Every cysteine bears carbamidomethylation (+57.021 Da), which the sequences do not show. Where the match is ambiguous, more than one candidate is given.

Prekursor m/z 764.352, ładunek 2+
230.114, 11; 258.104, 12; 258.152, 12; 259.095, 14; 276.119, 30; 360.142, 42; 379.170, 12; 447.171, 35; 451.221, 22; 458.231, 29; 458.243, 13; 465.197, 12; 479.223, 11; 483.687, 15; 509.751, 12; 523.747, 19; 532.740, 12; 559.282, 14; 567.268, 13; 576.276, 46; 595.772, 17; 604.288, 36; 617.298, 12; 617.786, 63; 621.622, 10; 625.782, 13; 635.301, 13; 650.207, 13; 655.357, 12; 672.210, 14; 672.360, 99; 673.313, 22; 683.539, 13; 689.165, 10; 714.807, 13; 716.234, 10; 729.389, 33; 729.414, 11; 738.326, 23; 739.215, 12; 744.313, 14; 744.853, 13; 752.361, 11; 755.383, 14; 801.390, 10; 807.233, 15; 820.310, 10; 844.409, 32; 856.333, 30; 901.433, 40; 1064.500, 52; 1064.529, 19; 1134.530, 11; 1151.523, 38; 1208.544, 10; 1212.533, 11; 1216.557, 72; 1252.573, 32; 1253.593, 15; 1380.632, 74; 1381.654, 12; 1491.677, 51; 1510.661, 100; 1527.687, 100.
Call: TRAETIGDGYSTQE
Assignment confidence: very strong, 99%
Close rivals: none found
Mods: none
Theoretical neutral mass: 1526.6849 Da
Share of listed intensity explained: 55%
Backbone bonds with an ion: 11 of 13
Protein: Acyl-CoA thioesterase II (CCNA_02557, A0A0H3CCF3)
Position in protein: 227-240
Precursor neutral mass: 1526.689 Da
Peak labels: {"230.114": "int TQ", "258.104": "y2-18", "258.152": "b2", "259.095": "y2-17", "276.119": "y2", "360.142": "y3-17", "447.171": "y4-17", "451.221": "b9^2+", "458.231": "b4", "523.747": "b10-18^2+", "559.282": "b5", "567.268": "b11-18^2+", "576.276": "b11^2+", "617.786": "b12-18^2+", "672.360": "b6", "729.389": "b7", "844.409": "b8", "856.333": "y8", "901.433": "b9", "1064.500": "b10", "1151.523": "b11", "1252.573": "b12", "1380.632": "b13", "1527.687": "precursor"}

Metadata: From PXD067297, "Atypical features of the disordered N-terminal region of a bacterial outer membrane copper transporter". The biological source of the sample is Caulobacter vibrioides NA1000. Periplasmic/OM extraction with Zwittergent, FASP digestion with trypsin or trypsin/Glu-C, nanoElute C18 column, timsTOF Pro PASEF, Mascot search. Sample details: strain: NA1000; medium: PYE. Enzymatic digestion was performed using trypsin. Analysis was carried out on timsTOF Pro.